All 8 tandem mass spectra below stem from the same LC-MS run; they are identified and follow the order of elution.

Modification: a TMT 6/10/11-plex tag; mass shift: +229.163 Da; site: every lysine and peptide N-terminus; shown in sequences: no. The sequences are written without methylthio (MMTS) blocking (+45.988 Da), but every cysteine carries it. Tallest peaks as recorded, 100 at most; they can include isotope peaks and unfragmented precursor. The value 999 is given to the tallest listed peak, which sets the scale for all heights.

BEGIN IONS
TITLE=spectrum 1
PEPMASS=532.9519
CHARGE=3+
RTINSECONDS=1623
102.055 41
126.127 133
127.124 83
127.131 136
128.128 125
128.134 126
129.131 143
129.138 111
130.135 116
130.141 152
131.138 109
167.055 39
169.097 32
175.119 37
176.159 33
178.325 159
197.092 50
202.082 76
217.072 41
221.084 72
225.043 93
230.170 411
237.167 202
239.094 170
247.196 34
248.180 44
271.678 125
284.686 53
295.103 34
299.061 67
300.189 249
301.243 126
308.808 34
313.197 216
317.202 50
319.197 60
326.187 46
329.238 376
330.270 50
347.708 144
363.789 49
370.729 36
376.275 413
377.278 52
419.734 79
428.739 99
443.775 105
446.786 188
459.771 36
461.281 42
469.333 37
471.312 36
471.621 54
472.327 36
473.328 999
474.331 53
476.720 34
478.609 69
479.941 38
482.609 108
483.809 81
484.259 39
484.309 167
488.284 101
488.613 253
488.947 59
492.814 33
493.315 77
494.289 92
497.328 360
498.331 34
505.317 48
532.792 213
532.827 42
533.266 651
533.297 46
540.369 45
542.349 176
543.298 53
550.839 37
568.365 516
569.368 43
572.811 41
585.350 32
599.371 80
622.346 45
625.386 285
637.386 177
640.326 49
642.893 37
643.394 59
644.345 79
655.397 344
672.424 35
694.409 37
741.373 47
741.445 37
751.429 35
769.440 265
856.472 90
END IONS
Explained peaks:
376.275,y1+ +K
473.328,y2+ +P
237.167,y2++
640.326,y3+ +S(ph)
741.373,y4+ +T
329.238,b1+ +V
497.328,b3+ +PA
568.365,b4+ +A
655.397,b5+ +S
769.440,b6+ +N
856.472,b7+ +S
542.349,y3-H3PO4+
271.678,y3-H3PO4++
643.394,y4-H3PO4+
637.386,b5-H2O+
751.429,b6-H2O+
301.243,a1+
469.333,a3+
540.369,a4+
741.445,a6+
169.097,internal PA
202.082,internal SN
230.170,whole tag
126.127,reporter ion
127.124,reporter ion
127.131,reporter ion
128.128,reporter ion
128.134,reporter ion
129.131,reporter ion
129.138,reporter ion
130.135,reporter ion
130.141,reporter ion
131.138,reporter ion
377.278,y1+ 13C
474.331,y2+ 13C
498.331,b3+ 13C
569.368,b4+ 13C
Peptide call: VPAASNSTS(ph)PK
Match confidence: 99%
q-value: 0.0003
Order not fixed by the main ion series: P2-A3

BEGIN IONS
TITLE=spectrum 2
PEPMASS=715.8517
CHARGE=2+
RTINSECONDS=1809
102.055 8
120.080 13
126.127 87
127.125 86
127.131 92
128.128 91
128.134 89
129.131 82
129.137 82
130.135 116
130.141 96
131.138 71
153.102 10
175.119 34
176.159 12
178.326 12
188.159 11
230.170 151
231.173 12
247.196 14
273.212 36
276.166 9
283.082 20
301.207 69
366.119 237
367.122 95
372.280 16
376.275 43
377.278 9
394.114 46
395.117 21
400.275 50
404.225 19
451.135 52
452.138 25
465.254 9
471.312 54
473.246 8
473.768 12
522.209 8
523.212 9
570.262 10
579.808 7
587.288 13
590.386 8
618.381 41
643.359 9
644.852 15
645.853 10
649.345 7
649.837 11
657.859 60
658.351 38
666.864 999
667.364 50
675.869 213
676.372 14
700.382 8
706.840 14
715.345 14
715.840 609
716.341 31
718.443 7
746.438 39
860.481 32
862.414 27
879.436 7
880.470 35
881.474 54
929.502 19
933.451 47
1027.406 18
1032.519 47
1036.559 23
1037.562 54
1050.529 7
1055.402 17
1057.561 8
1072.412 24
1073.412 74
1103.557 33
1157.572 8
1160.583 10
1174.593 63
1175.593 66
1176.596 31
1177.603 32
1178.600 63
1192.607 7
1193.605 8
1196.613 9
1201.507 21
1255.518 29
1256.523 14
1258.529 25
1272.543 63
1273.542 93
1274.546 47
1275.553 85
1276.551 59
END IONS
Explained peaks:
175.119,y1+ +R
276.166,y2+ +T
404.225,y3+ +Q
301.207,b1+ +A
400.275,b2+ +V
471.312,b3+ +A
618.381,b4+ +F
746.438,b5+ +Q
860.481,b6+ +N
473.246,y4-H3PO4+
587.288,y5-H3PO4+
862.414,y7-H3PO4+
933.451,y8-H3PO4+
1032.519,y9-H3PO4+
929.502,b7-H3PO4+
1057.561,b8-H3PO4+
273.212,a1+
372.280,a2+
590.386,a4+
718.443,a5+
666.864,p-H3PO4++
706.840,p-H2O++
120.080,F immonium
230.170,whole tag
126.127,reporter ion
127.125,reporter ion
127.131,reporter ion
128.128,reporter ion
128.134,reporter ion
129.131,reporter ion
129.137,reporter ion
130.135,reporter ion
130.141,reporter ion
131.138,reporter ion
231.173,whole tag 13C
667.364,p-H3PO4++ 13C
Peptide call: AVAFQNS(ph)QTR
Match confidence: 98%
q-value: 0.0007
Order not fixed by the main ion series: none

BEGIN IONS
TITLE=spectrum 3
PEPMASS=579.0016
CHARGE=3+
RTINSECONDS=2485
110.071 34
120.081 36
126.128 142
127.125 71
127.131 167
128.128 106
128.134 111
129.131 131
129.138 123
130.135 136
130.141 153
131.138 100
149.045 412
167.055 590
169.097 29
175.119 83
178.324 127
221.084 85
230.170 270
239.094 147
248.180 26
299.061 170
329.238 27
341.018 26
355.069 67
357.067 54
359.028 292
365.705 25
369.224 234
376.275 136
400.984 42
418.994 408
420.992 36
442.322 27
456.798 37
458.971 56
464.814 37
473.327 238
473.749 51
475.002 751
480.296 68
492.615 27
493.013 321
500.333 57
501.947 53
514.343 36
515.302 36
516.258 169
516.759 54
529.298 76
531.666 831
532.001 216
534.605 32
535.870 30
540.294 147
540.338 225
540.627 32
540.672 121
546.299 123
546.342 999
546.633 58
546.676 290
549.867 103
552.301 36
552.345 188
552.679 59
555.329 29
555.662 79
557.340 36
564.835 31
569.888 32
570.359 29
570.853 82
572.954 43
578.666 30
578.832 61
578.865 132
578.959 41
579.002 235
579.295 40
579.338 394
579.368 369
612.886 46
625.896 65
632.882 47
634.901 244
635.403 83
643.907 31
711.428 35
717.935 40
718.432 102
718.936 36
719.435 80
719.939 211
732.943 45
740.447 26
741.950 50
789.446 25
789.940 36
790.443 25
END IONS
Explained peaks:
175.119,y1+ +R
369.224,y3+ +PP
329.238,b1+ +V
442.322,b2+ +I
464.814,b4++ +EK
500.333,b5++ +A
549.867,b6++ +V
634.901,b8-H3PO4++
546.342,p-H3PO4+++
579.002,p+++
230.170,whole tag
126.128,reporter ion
127.125,reporter ion
127.131,reporter ion
128.128,reporter ion
128.134,reporter ion
129.131,reporter ion
129.138,reporter ion
130.135,reporter ion
130.141,reporter ion
131.138,reporter ion
546.676,p-H3PO4+++ 13C
579.338,p+++ 13C
635.403,b8-H3PO4++ 13C
Peptide call: VIEKAVTS(ph)PPR
Match confidence: 85%
Runners-up: VIEKAVT(ph)SPPR [15%]
Positional isomers that this scan does not fully resolve.
Order not fixed by the main ion series: E3-K4, T7-S8

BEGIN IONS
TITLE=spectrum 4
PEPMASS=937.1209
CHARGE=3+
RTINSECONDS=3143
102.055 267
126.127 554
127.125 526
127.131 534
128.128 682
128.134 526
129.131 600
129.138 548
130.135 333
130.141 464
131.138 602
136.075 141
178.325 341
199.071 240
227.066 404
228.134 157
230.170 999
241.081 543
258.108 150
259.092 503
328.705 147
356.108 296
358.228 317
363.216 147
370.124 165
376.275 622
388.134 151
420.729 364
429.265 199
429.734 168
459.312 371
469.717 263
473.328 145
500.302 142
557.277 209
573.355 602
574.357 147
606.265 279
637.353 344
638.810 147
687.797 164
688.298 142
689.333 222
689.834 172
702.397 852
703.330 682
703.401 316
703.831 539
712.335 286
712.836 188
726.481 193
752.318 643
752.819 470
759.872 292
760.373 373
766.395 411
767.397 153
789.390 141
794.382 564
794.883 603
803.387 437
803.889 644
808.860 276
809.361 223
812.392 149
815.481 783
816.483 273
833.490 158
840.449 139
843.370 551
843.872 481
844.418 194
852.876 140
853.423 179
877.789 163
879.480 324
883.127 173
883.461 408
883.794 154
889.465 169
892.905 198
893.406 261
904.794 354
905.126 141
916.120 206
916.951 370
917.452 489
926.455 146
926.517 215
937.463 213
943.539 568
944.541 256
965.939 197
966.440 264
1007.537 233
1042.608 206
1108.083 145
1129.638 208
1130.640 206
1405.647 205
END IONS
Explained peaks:
376.275,y1+ +K
637.353,y3+ +NM(ox)
766.395,y4+ +E
879.480,y5+ +I
1007.537,y6+ +Q
358.228,b1+ +Q
429.265,b2+ +A
500.302,b3+ +A
328.705,b4++ +R
469.717,b6++ +S(ph)D
606.265,b9++ +SGE
687.797,b10++ +Y
752.318,b11++ +E
808.860,b12++ +L
965.939,b15++ +SVQ
459.312,y2-CH4SO+
573.355,y3-CH4SO+
702.397,y4-CH4SO+
815.481,y5-CH4SO+
943.539,y6-CH4SO+
1042.608,y7-CH4SO+
1129.638,y8-CH4SO+
363.216,b5-H3PO4++
840.449,b6-H3PO4+
420.729,b6-H3PO4++
557.277,b9-H3PO4++
638.810,b10-H3PO4++
1405.647,b11-H3PO4+
703.330,b11-H3PO4++
759.872,b12-H3PO4++
803.387,b13-H3PO4++
843.370,b13-H2O++
892.905,b14-H2O++
916.951,b15-H3PO4++
102.055,E immonium
136.075,Y immonium
230.170,whole tag
126.127,reporter ion
127.125,reporter ion
127.131,reporter ion
128.128,reporter ion
128.134,reporter ion
129.131,reporter ion
129.138,reporter ion
130.135,reporter ion
130.141,reporter ion
131.138,reporter ion
574.357,y3-CH4SO+ 13C
688.298,b10++ 13C
703.401,y4-CH4SO+ 13C
703.831,b11-H3PO4++ 13C
752.819,b11++ 13C
760.373,b12-H3PO4++ 13C
767.397,y4+ 13C
803.889,b13-H3PO4++ 13C
809.361,b12++ 13C
816.483,y5-CH4SO+ 13C
843.872,b13-H2O++ 13C
893.406,b14-H2O++ 13C
917.452,b15-H3PO4++ 13C
944.541,y6-CH4SO+ 13C
966.440,b15++ 13C
1130.640,y8-CH4SO+ 13C
Peptide call: QAARS(ph)DSGEYELSVQIENM(ox)K
Match confidence: 98%
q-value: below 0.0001
Order not fixed by the main ion series: S5-D6, S7-E9, S13-V14, N18-M19

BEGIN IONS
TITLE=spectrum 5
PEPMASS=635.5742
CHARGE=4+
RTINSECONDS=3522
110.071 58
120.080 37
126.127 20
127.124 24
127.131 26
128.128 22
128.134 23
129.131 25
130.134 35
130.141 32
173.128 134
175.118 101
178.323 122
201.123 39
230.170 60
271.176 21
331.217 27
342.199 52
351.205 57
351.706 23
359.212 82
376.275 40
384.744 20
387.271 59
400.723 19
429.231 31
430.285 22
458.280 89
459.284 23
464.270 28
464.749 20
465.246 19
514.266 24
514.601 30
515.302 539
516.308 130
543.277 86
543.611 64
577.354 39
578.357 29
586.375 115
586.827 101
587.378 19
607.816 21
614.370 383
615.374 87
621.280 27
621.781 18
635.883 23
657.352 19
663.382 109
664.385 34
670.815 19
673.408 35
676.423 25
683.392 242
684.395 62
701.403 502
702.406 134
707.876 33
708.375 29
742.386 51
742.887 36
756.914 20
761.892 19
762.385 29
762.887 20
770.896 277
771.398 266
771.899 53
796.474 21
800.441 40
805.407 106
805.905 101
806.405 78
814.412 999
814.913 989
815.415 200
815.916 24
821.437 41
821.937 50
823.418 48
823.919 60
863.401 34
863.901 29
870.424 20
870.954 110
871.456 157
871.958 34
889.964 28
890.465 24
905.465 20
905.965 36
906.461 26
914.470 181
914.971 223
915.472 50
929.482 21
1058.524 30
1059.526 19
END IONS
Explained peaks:
175.118,y1+ +R
387.271,y3+ +VL
663.382,y5+ +FE
800.441,y6+ +H
400.723,y6++
929.482,y7+ +E
1058.524,y8+ +E
607.816,y9++ +R
657.352,y10++ +V
707.876,y11++ +T
863.401,y14++ +SGS(ph)
359.212,b1+ +E
458.280,b2+ +V
515.302,b3+ +G
614.370,b4+ +V
701.403,b5+ +S
870.424,b14++
271.176,y2-NH3+
742.386,y12-H3PO4++
770.896,y13-H3PO4++
814.412,y14-H3PO4++
870.954,y15-H3PO4++
914.470,y16-H3PO4++
683.392,b5-H2O+
796.474,b6-H2O+
756.914,b13-H3PO4++
821.437,b14-H3PO4++
889.964,b15-H3PO4++
331.217,a1+
430.285,a2+
586.375,a4+
673.408,a5+
173.128,internal SI-CO
201.123,internal SI
342.199,internal EVL
110.071,H immonium
120.080,F immonium
230.170,whole tag
126.127,reporter ion
127.124,reporter ion
127.131,reporter ion
128.128,reporter ion
128.134,reporter ion
129.131,reporter ion
130.134,reporter ion
130.141,reporter ion
459.284,b2+ 13C
516.308,b3+ 13C
587.378,a4+ 13C
615.374,b4+ 13C
664.385,y5+ 13C
684.395,b5-H2O+ 13C
702.406,b5+ 13C
708.375,y11++ 13C
742.887,y12-H3PO4++ 13C
771.398,y13-H3PO4++ 13C
771.899,y13-H3PO4++ 13C2
814.913,y14-H3PO4++ 13C
815.415,y14-H3PO4++ 13C2
815.916,y14-H3PO4++ 13C3
821.937,b14-H3PO4++ 13C
863.901,y14++ 13C
871.456,y15-H3PO4++ 13C
871.958,y15-H3PO4++ 13C2
890.465,b15-H3PO4++ 13C
914.971,y16-H3PO4++ 13C
915.472,y16-H3PO4++ 13C2
1059.526,y8+ 13C
Peptide call: EVGVSISGS(ph)TVREEHFEVLR
Match confidence: 90%
Runners-up: EVGVSISGST(ph)VREEHFEVLR [5%]
Positional isomers that this scan does not fully resolve.
Order not fixed by the main ion series: S7-S9, F16-E17, V18-L19

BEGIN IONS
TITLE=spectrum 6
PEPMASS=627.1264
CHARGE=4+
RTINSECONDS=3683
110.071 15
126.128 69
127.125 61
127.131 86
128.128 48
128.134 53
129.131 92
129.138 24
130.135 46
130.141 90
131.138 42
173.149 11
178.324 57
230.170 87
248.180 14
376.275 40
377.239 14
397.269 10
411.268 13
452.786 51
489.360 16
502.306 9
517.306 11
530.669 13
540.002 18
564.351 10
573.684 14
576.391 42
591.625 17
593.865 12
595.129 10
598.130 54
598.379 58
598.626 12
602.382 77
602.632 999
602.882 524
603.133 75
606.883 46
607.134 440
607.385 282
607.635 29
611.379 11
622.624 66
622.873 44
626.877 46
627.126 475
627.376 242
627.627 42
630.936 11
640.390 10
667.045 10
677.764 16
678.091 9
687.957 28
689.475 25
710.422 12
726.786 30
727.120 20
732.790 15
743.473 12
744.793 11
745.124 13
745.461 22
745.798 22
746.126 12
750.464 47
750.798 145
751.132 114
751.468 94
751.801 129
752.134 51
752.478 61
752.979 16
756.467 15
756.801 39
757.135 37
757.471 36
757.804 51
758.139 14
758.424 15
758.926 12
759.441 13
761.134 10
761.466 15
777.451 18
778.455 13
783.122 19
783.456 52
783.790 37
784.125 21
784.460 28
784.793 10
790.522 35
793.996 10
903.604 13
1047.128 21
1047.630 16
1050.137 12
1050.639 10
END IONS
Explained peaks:
376.275,y1+ +K
489.360,y2+ +I
576.391,y3+ +S
689.475,y4+ +L
790.522,y5+ +T
903.604,y6+ +I
630.936,y7++ +K
687.957,y8++ +N
710.422,y12+++
377.239,b1+ +F
411.268,b3++ +SK
743.473,y9-H2O++
793.996,y10-H3PO4++
452.786,b4-H3PO4++
517.306,b5-H3PO4++
602.632,p-H3PO4++++
622.624,p-H2O++++
622.873,p-NH3++++
627.126,p++++
230.170,whole tag
126.128,reporter ion
127.125,reporter ion
127.131,reporter ion
128.128,reporter ion
128.134,reporter ion
129.131,reporter ion
129.138,reporter ion
130.135,reporter ion
130.141,reporter ion
131.138,reporter ion
602.882,p-H3PO4++++ 13C
603.133,p-H3PO4++++ 13C2
627.376,p++++ 13C
627.627,p++++ 13C2
Peptide call: FSKT(ph)ENKITLSIK
Match confidence: 90%
Runners-up: FS(ph)KTENKITLSIK [5%]
Positional isomers that this scan does not fully resolve.
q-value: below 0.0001
Order not fixed by the main ion series: S2-K3, T4-E5

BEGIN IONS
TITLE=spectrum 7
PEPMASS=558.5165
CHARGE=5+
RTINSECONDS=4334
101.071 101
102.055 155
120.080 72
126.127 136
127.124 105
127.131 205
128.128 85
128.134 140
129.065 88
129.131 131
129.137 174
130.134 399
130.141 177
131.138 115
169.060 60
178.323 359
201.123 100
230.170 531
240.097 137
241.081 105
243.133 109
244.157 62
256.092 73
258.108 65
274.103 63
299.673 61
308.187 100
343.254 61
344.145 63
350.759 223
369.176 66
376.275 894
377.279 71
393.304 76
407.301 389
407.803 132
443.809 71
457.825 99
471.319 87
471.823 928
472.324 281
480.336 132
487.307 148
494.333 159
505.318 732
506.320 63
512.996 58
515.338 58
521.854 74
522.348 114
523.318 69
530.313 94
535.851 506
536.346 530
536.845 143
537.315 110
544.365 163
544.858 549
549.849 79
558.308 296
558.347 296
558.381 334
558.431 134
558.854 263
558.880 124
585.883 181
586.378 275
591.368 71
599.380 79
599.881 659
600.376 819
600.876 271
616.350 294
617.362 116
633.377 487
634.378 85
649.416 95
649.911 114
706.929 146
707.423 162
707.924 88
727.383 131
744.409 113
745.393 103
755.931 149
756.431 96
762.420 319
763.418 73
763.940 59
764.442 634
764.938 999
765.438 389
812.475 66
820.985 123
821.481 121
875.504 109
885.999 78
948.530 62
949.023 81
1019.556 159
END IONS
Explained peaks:
376.275,y1+ +K
505.318,y2+ +E
633.377,y3+ +Q
762.420,y4+ +E
875.504,y5+ +L
1019.556,y7+ +GS
343.254,b1+ +I
350.759,b2++ +K
407.301,b3++ +L
471.823,b4++ +E
535.851,b5++ +Q
599.881,b6++ +Q
649.416,b7++ +V
706.929,b8++ +D
764.442,b9++ +D
820.985,b10++ +L
487.307,y2-H2O+
244.157,y2-H2O++
616.350,y3-NH3+
308.187,y3-H2O++
744.409,y4-H2O+
745.393,y4-NH3+
591.368,b6-NH3++
755.931,b9-NH3++
812.475,b10-NH3++
948.530,b13-H2O++
949.023,b13-NH3++
201.123,internal SL
240.097,internal EQ-H2O
243.133,internal LE
256.092,internal EGS-H2O
258.108,internal EQ
274.103,internal EGS
344.145,internal DDL
101.071,Q immonium
102.055,E immonium
230.170,whole tag
126.127,reporter ion
127.124,reporter ion
127.131,reporter ion
128.128,reporter ion
128.134,reporter ion
129.131,reporter ion
129.137,reporter ion
130.134,reporter ion
130.141,reporter ion
131.138,reporter ion
377.279,y1+ 13C
407.803,b3++ 13C
472.324,b4++ 13C
506.320,y2+ 13C
634.378,y3+ 13C
756.431,b9-NH3++ 13C
763.418,y4+ 13C
764.938,b9++ 13C
765.438,b9++ 13C2
821.481,b10++ 13C
Peptide call: IKLEQQVDDLEGSLEQEK
Match confidence: 99%
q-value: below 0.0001
Order not fixed by the main ion series: G12-S13

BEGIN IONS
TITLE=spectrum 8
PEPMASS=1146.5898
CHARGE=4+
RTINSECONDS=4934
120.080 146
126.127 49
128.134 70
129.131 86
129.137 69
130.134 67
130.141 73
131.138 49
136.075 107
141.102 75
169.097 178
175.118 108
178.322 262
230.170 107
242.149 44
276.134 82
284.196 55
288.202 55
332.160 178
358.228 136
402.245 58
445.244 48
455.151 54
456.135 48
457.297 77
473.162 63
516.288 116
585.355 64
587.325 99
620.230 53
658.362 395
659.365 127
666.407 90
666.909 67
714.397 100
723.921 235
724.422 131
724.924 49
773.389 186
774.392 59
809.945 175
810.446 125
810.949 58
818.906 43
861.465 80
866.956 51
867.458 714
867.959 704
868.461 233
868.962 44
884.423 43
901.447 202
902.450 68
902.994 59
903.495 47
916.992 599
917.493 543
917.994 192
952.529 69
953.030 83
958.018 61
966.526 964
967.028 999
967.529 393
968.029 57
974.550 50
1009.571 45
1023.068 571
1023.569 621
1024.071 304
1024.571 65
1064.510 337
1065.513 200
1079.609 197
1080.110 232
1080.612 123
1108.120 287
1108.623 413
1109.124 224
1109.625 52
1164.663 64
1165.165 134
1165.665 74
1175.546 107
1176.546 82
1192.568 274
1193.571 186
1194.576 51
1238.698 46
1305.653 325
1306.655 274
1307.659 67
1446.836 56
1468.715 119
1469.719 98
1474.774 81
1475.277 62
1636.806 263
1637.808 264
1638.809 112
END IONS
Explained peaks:
175.118,y1+ +R
288.202,y2+ +L
402.245,y3+ +N
516.288,y4+ +N
587.325,y5+ +A
658.362,y6+ +A
773.389,y7+ +D
901.447,y8+ +Q
1064.510,y9+ +Y
1192.568,y10+ +Q
1305.653,y11+ +L
1468.715,y12+ +Y
1636.806,y14+ +PA
818.906,y14++
358.228,b1+ +Q
457.297,b2+ +V
585.355,b3+ +Q
714.397,b4+ +E
861.465,b5+ +F
974.550,b6+ +L
666.407,b7++ +K
1446.836,b8+ +D
723.921,b8++
809.945,b10++ +GD
867.458,b11++ +D
916.992,b12++ +V
966.526,b13++ +V
1023.068,b14++ +I
1079.609,b15++ +I
1108.120,b16++ +G
1164.663,b17++ +L
884.423,y8-NH3+
1175.546,y10-NH3+
958.018,b13-NH3++
141.102,internal PA-CO
169.097,internal PA
242.149,internal LQ
276.134,internal FQ
284.196,internal IIG
332.160,internal PAY
445.244,internal PAYL
120.080,F immonium
136.075,Y immonium
230.170,whole tag
126.127,reporter ion
128.134,reporter ion
129.131,reporter ion
129.137,reporter ion
130.134,reporter ion
130.141,reporter ion
131.138,reporter ion
659.365,y6+ 13C
666.909,b7++ 13C
724.422,b8++ 13C
724.924,b8++ 13C2
774.392,y7+ 13C
810.446,b10++ 13C
810.949,b10++ 13C2
867.959,b11++ 13C
868.461,b11++ 13C2
868.962,b11++ 13C3
902.450,y8+ 13C
917.493,b12++ 13C
917.994,b12++ 13C2
967.028,b13++ 13C
967.529,b13++ 13C2
968.029,b13++ 13C3
1023.569,b14++ 13C
1024.071,b14++ 13C2
1024.571,b14++ 13C3
1065.513,y9+ 13C
1080.110,b15++ 13C
1080.612,b15++ 13C2
1108.623,b16++ 13C
1109.124,b16++ 13C2
1109.625,b16++ 13C3
1165.165,b17++ 13C
1165.665,b17++ 13C2
1176.546,y10-NH3+ 13C
1193.571,y10+ 13C
1194.576,y10+ 13C2
1306.655,y11+ 13C
1307.659,y11+ 13C2
1469.719,y12+ 13C
1637.808,y14+ 13C
1638.809,y14+ 13C2
Peptide call: QVQEFLKDGDDVVIIGLFQGDGDPAYLQYQDAANNLR
Match confidence: 99%
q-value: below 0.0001
Order not fixed by the main ion series: G9-D10, F18-D23, P24-A25

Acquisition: Taxon: Mus musculus. Sample conditions: strain: C57BL/6J; material: quadriceps muscle; extract: TiO2 phosphopeptide enrichment (acetyl-lysine flow-through); sex: female; mixed groups: young, aged, aged + Corylin, pooled reference. Digestion: trypsin. Run on Orbitrap Fusion Lumos.